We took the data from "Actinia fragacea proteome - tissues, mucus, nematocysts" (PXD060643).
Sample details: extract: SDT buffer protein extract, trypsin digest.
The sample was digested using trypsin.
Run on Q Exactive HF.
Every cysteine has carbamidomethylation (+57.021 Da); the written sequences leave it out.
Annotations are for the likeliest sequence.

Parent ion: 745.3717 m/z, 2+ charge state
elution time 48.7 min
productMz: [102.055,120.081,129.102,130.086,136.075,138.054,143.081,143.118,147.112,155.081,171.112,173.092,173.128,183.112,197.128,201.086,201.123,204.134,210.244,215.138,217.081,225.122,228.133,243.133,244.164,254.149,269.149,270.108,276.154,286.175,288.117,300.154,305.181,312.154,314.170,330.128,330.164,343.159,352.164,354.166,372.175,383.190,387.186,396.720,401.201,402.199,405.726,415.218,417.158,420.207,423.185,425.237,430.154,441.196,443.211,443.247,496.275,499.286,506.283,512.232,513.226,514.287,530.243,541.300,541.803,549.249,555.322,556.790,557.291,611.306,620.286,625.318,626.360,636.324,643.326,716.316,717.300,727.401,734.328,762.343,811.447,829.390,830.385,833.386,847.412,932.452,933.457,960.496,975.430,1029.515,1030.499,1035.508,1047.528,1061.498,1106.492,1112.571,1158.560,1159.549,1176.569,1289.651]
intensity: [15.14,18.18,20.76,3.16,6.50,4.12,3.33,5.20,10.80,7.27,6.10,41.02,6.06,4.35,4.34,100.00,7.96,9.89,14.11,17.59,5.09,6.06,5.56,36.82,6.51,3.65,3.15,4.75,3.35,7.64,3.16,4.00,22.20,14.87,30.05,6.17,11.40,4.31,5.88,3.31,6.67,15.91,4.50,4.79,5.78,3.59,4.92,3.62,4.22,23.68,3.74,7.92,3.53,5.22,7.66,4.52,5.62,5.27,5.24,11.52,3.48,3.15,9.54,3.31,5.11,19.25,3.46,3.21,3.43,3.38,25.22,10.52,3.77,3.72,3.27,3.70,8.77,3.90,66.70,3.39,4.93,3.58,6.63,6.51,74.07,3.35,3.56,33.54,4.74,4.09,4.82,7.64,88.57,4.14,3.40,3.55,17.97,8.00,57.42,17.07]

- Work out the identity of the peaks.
  y1 +K at 147.11; y2 +G at 204.13; y3 +T at 305.18; y4 +D at 420.21; y5 +E at 549.25; y6 +A at 620.29; y7 +N at 734.33; y8 +L at 847.41; y9 +L at 960.50; y10 +S at 1047.53; y11 +E at 1176.57; y12 +I at 1289.65; b2 +AE at 201.09; b3 +I at 314.17; b4 +E at 443.21; b5 +S at 530.24; b6 +L at 643.33; y1-H2O at 129.10; y1-NH3 at 130.09; y4-H2O at 402.20; y7-H2O at 716.32; y7-NH3 at 717.30; y8-NH3 at 830.39; y10-H2O at 1029.52; y10-NH3 at 1030.50; y11-H2O at 1158.56; y11-NH3 at 1159.55; y12-H2O 2+ at 636.32; b5-H2O at 512.23; b6-H2O at 625.32; a2 at 173.09; a3 at 286.18; a4 at 415.22; internal-SL-CO at 173.13; internal-SL-H2O at 183.11; internal-SL at 201.12; internal-EI-CO at 215.14; internal-ES at 217.08; internal-EI-H2O at 225.12; internal-LN at 228.13; internal-EI at 243.13; internal-IES-H2O at 312.15; internal-IES at 330.16; internal-EIE-H2O at 354.17; internal-EIE at 372.18; internal-AEDT at 417.16; internal-NAED at 430.15; internal-IESL at 443.25; E immonium at 102.06

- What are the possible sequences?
  AEIESLLNAEDTGK
P(correct): 99%
Other candidates: -

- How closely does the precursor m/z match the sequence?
  Calculated m/z 745.3727 implies an error of -1.3 ppm.

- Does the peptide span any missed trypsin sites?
  Missed cleavages: none.